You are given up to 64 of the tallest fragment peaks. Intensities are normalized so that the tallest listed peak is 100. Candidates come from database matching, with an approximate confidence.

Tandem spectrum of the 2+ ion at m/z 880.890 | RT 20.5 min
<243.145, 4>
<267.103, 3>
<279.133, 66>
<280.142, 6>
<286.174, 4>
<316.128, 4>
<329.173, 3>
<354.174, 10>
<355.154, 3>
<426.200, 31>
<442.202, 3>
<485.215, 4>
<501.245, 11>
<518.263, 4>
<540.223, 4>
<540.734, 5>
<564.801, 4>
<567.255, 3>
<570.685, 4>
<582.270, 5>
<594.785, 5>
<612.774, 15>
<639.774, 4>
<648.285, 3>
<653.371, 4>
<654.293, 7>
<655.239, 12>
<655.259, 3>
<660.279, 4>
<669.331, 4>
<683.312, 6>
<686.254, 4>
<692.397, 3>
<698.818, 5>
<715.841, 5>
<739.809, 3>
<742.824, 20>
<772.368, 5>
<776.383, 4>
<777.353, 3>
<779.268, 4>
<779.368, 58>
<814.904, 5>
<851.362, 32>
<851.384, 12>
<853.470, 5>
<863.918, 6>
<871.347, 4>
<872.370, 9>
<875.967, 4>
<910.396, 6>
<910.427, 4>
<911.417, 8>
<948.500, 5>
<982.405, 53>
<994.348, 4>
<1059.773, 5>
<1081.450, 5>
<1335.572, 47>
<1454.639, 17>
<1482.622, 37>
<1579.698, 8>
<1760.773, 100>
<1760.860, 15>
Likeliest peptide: WDEHSPVMPAGQFPY (prob. 85%)
Intensity explained: 65%
Bonds covered: 6 of 14
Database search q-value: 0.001
From protein: Methylmalonyl-CoA mutase (Amuc_1984, B2UNS9)
Location: 59-73
Taxon: Akkermansia muciniphila
Cleavage: one end was not made by the enzyme
Marked peaks:
* 279.133 = y2
* 354.174 = int(PAGQ)
* 426.200 = y3
* 501.245 = int(PAGQF)
* 655.239 = b5
* 779.368 = y7
* 851.362 = b7
* 872.370 = prec-17^2
* 982.405 = b8
* 1335.572 = b12
* 1454.639 = a13
* 1482.622 = b13
* 1579.698 = b14
* 1760.773 = prec

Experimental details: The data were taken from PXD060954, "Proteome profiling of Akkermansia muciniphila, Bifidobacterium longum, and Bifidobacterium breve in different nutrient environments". Source species: Akkermansia muciniphila ATCC BAA-835. Experimental condition: strain: ATCC BAA-835; treatment: monoculture; medium: BHI base medium; material: cell pellet; time: 24 h. Digestion enzyme: trypsin. Mass spectrometer: timsTOF Pro.